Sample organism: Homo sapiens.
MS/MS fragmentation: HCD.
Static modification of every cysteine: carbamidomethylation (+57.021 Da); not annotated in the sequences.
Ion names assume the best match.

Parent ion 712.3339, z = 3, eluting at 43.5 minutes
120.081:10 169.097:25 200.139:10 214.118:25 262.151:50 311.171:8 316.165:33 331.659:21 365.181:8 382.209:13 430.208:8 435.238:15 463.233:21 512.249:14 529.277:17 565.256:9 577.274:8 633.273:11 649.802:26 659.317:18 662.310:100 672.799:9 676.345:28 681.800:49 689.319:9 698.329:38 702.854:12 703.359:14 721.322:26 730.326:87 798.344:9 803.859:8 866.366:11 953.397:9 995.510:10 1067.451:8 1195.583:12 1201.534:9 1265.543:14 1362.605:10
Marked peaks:
* 262.151 = y2 +SR
* 565.256 = y5 +TSD
* 662.310 = y6 +P
* 331.659 = y6++
* 866.366 = y8 +GM(+15.99)
* 953.397 = y9 +S
* 1067.451 = y10 +N
* 1265.543 = y12 +PT
* 633.273 = y12++
* 1362.605 = y13 +P
* 681.800 = y13++
* 730.326 = y14++ +P
* 803.859 = y15++ +F
* 214.118 = b2 +VN
* 311.171 = b3 +P
* 382.209 = b4 +A
* 529.277 = b5 +F
* 676.345 = b6 +F
* 649.802 = y13-CH4SO++
* 672.799 = y13-H2O++
* 698.329 = y14-CH4SO++
* 721.322 = y14-H2O++
* 365.181 = b4-NH3
* 512.249 = b5-NH3
* 659.317 = b6-NH3
* 169.097 = internal-PA
* 316.165 = internal-PAF
* 430.208 = internal-NPAF
* 463.233 = internal-PAFF
* 120.081 = Imm-F
Possible identities:
  VNPAFFPPPTNSGM(+15.99)PTSDSR | 98%
Chemical formula: C93H139N25O31S
Precursor error: +0.4 ppm
Explained intensity: 87%